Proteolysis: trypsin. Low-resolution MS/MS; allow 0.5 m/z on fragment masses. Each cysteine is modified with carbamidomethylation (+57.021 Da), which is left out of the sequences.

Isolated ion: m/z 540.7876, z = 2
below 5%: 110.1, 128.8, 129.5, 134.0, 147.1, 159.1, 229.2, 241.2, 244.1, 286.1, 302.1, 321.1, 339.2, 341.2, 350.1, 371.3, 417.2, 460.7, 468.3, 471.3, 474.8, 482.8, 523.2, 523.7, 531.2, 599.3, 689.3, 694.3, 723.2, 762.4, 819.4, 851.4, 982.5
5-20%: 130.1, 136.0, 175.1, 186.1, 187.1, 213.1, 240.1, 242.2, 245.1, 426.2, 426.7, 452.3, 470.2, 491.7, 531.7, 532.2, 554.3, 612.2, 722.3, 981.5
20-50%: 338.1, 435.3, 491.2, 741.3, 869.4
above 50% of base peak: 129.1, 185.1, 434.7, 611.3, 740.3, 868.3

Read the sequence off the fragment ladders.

Precursor: m/z 540.7876; charge: 2+; neutral mass: 1079.561 Da.

Start at 19.018 (water plus a proton) and follow the y series from the C-terminus:
y1 175.1: +156.1 = R
y2 338.1: +163.0 = Y
y4 554.3: +216.2 = possibly D + T, or E + S (order not shown)
y5 611.3: +57.0 = G
y6 740.3: +129.0 = E
y7 868.3: +128.0 = K/Q
y8 981.5: +113.2 = L/I
Whole peptide (MH+) minus the last y ion: 99.1 = V

b series, read from the N-terminus, beginning at a proton (1.007):
b2 213.1: +212.1 = possibly D + P, or L/I + V (order not shown)
b3 341.2: +128.1 = K/Q
b4 470.2: +129.0 = E

Partial sequence: VL(K/Q)EG(216.2 Da)YR. Read L as L or I.

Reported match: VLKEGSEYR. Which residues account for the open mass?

216.2: SE, 216.075 by calculation
Calculated mass 1079.561 Da; observed 1079.561 Da.

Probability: 0.99
Assignments: y1 at 175.1; y2 at 338.1; y4 at 554.3; y5 at 611.3; y6 at 740.3; y7 at 868.3; y7^2 at 434.7; y8 at 981.5; y8^2 at 491.2; b2 at 213.1; b3 at 341.2; b4 at 470.2; y2-NH3 at 321.1; y6-H2O at 722.3; y7-NH3 at 851.4; b4-H2O at 452.3; a2 at 185.1; y7-H2O^2 or y7-NH3^2 at 426.2; precursor-H2O^2 at 531.7; immonium Y at 136.0; b4 13C at 471.3; y5 13C at 612.2; y6 13C at 741.3; y7 13C at 869.4; y8 13C at 982.5